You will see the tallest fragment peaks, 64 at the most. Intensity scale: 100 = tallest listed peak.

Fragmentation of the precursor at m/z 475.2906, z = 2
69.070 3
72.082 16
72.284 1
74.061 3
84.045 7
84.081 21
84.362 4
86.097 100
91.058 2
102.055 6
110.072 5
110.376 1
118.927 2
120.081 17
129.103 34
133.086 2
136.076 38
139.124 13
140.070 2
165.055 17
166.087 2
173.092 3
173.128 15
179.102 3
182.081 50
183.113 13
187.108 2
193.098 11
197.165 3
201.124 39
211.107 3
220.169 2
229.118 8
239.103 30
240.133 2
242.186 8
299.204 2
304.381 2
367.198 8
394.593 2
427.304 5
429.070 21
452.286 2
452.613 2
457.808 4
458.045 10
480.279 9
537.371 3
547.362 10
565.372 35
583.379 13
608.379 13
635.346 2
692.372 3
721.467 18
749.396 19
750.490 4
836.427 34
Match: EVIKLKGY
Estimated confidence: almost certain, 99%
Precursor mass error: +2.3 ppm
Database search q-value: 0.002
Precursor neutral mass: 948.567 Da
Fragment annotation:
| m/z | ion |
|---|---|
| 182.081 | y1 |
| 239.103 | y2 |
| 367.198 | y3 |
| 480.279 | y4 |
| 608.379 | y5 |
| 721.467 | y6 |
| 229.118 | b2 |
| 583.379 | b5 |
| 211.107 | b2-H2O |
| 452.286 | b4-H2O |
| 565.372 | b5-H2O |
| 750.490 | b7-H2O |
| 102.055 | a1 |
| 201.124 | a2 |
| 242.186 | internal IK |
| 427.304 | internal KLKG |
| 72.082 | V immonium |
| 84.045 | E-H2O immonium |
| 84.081 | K-NH3 immonium |
| 86.097 | L/I immonium |
| 136.076 | Y immonium |

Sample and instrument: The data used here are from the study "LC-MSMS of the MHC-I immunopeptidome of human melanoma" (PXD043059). Organism: Homo sapiens. Conditions of this sample: extract: MHC class I immunoprecipitated peptides. Proteolytic digestion was not part of the sample preparation. Mass spectrometer used: orbitrap.